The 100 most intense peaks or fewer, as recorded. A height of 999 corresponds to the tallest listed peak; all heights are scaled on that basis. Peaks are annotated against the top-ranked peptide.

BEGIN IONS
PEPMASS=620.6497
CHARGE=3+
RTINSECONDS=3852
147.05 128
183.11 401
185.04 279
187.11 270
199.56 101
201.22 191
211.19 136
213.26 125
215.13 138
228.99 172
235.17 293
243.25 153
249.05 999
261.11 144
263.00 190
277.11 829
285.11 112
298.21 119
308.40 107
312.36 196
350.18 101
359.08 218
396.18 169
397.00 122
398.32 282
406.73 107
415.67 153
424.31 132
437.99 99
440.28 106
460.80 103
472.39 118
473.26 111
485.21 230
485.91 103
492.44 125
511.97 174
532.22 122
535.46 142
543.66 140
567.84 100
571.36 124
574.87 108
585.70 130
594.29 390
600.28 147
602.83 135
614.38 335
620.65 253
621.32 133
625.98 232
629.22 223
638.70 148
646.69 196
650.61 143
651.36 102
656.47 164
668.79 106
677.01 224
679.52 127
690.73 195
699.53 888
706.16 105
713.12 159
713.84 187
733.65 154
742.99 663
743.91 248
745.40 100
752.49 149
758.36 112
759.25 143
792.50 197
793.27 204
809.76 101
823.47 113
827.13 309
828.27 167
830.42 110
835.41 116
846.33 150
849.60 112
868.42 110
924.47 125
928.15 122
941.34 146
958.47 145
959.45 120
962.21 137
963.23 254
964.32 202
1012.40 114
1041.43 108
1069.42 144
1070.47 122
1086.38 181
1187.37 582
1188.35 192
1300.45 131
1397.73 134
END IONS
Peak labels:
147.05,y1 +K
261.11,y2 +N
398.32,y3 +H
485.21,y4 +S
600.28,y5 +D
827.13,y7 +NL
958.47,y8 +M
1086.38,y9 +Q
543.66,y9^2
1187.37,y10 +T
594.29,y10^2
1397.73,y12 +PL
699.53,y12^2
742.99,y13^2 +S
792.50,y14^2 +V
277.11,b2 +IY
249.05,a2
243.25,y4^2 or y2-H2O
828.27,y7+i
1188.35,y10+i
Possible peptides:
#1 IYVSPLTQMNLDSHNK	99%
PTMs: none | Calculated mass: 1858.9247 Da | Intensity explained: 36% | Cleavages seen: 12 of 15 | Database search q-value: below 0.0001 | Taxon: Filifactor alocis | Observed mass: 1858.927 Da | Residues whose order the peaks leave open: I1-Y2, P5-L6, N10-L11

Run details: This sample is of Filifactor alocis origin. Plate-grown cells (FAA, anaerobic, 3 days) suspended in PBS, digested with PreOmics iST kit; nano-LC C18 (EASY-Spray) 110 min gradient, Orbitrap Fusion DDA, HCD ion trap MS/MS; pooled reference sample for Progenesis label-free quantification. The sample: material: cells; medium: fastidious anaerobe agar; time: 3 days; extract: tryptic digest (PreOmics iST). Proteins were subjected to digestion with trypsin. Recorded with HCD fragmentation (instrument: Orbitrap Fusion). Fragment masses are of low resolution, good to about 0.5 m/z.